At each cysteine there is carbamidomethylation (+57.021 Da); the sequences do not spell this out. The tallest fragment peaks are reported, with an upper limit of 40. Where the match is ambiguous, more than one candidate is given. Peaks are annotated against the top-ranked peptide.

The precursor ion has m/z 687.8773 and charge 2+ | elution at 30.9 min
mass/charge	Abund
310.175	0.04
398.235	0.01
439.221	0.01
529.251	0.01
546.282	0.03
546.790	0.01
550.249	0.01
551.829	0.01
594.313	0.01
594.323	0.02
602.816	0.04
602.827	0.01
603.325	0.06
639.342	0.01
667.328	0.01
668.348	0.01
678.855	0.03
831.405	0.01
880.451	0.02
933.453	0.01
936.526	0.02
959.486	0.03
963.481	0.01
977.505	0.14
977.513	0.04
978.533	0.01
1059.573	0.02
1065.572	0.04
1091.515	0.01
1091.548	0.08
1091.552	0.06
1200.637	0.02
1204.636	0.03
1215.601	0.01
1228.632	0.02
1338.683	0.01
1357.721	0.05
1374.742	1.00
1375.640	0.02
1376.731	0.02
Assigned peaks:
310.175: y2 +YK
439.221: y3 +E
667.328: y5 +VE
880.451: y7 +GR
977.505: y8 +P
1091.548: y9 +N
546.282: y9++
1204.636: y10 +L
602.816: y10++
398.235: b4
936.526: b9
1065.572: b10 +E
1228.632: b11 +Y
550.249: y4-H2O
959.486: y8-H2O
594.313: y10-NH3++
1200.637: a11
678.855: p-H2O++
1374.742: p
Sequence: GILNPGRVEEYK
Conf.: 99%
Alternatives: -
Error: +7.1 ppm
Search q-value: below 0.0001

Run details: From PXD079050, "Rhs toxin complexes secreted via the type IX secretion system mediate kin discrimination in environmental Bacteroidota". Sampled organism(s): Chryseobacterium nematophagum. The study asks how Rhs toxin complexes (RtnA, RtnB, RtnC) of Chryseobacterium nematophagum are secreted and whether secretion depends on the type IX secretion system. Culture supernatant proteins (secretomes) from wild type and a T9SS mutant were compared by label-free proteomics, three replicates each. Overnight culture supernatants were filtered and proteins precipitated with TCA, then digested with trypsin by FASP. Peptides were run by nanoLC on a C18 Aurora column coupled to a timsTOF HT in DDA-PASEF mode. Sample details: material: culture supernatant (secreted proteins); time: overnight culture; extract: TCA precipitation. Protease used: trypsin. MS instrument: timsTOF HT.